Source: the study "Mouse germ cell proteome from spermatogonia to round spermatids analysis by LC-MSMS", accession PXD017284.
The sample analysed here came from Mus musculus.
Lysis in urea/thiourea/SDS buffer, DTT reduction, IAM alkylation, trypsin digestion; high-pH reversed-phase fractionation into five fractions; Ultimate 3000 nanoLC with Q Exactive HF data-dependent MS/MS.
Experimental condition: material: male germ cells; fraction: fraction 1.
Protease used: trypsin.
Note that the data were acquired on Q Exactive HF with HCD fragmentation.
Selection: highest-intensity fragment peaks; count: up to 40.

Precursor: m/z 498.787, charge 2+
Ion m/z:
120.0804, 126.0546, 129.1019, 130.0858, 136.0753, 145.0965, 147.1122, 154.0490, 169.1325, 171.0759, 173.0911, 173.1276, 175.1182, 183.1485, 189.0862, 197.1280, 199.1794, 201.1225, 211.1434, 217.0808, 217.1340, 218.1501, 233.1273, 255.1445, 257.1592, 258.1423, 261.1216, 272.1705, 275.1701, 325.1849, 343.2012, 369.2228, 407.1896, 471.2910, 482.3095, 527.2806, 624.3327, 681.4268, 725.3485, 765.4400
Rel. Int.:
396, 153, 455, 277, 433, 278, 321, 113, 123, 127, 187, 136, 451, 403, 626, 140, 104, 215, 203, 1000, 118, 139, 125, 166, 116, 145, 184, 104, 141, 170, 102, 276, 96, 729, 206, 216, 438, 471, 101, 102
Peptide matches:
  SEVPLPVQK - 0.99
Modified residues: none
Chemical formula: C45H77N11O14
Intensity explained: 43%
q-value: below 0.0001
From protein: Meiosis regulator and mRNA stability factor 1 (Marf1, Q8BJ34)
Protein positions: 1661-1669
Organism: Mus musculus
Peak assignments: y1 +K (147.1122), y2 +Q (275.1701), y4 +PV (471.2910), y6 +PL (681.4268), b2 +SE (217.0808), y1-H2O (129.1019), y1-NH3 (130.0858), y2-H2O (257.1592), y2-NH3 (258.1423), a2 (189.0862), internal-PVQ (325.1849)